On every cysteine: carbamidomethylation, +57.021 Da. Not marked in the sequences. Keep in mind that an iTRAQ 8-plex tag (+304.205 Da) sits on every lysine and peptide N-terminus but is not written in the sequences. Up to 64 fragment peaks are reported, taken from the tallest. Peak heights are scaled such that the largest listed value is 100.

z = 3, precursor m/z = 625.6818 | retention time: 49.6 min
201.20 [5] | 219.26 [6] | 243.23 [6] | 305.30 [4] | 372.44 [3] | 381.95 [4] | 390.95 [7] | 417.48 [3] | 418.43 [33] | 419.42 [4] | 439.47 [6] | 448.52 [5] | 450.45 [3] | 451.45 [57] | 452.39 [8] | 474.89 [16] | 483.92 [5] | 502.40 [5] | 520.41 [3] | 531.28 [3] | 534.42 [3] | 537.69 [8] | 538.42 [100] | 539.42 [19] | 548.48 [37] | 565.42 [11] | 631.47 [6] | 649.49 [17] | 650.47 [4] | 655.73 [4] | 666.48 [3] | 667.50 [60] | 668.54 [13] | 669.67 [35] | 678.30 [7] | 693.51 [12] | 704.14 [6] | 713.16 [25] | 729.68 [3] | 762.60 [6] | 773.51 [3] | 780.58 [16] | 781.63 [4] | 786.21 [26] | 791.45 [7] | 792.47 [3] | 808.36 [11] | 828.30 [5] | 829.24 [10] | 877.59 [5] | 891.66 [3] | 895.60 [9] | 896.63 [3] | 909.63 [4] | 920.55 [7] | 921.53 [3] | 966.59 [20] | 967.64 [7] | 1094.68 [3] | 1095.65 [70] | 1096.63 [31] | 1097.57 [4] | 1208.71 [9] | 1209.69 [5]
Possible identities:
- IFQDSAELESK [99%]
Molecular formula: C69[13C]14H135N19[15N]2O27
Mass error: -0.6 ppm
Matched intensity: 80%
Cleavages seen: 10 of 10
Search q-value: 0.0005
Explained peaks:
538.42 y(2)
1095.65 b(7)
667.50 y(3)
451.45 y(1)
548.48 b(7)²⁺
669.67 b(9)²⁺
418.43 b(1)
1096.63 b(7) iso1
713.16 b(10)²⁺
966.59 b(6)
539.42 y(2) iso1
649.49 y(3)-H2O
474.89 b(6)-H2O²⁺
780.58 y(4)
668.54 y(3) iso1
693.51 b(3)
565.42 b(2)
1208.71 b(8)
895.60 b(5)
452.39 y(1) iso1
390.95 y(4)²⁺
967.64 b(6) iso1
439.47 b(5)-H2O²⁺
762.60 y(4)-H2O
877.59 b(5)-H2O
483.92 b(6)²⁺
448.52 b(5)²⁺
1209.69 b(8) iso1
419.42 b(1) iso1
909.63 y(5)
781.63 y(4) iso1
520.41 y(2)-H2O
534.42 y(7)²⁺
896.63 b(5) iso1
729.68 y(10)²⁺

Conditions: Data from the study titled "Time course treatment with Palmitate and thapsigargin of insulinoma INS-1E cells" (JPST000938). Sample species: Rattus rattus. Experimental condition: material: INS-1E insulinoma cells; strain: INS-1E. Protease for the digest: trypsin. MS/MS on LTQ Orbitrap Velos, fragmentation by CID. Fragment m/z values are accurate only to about 0.5.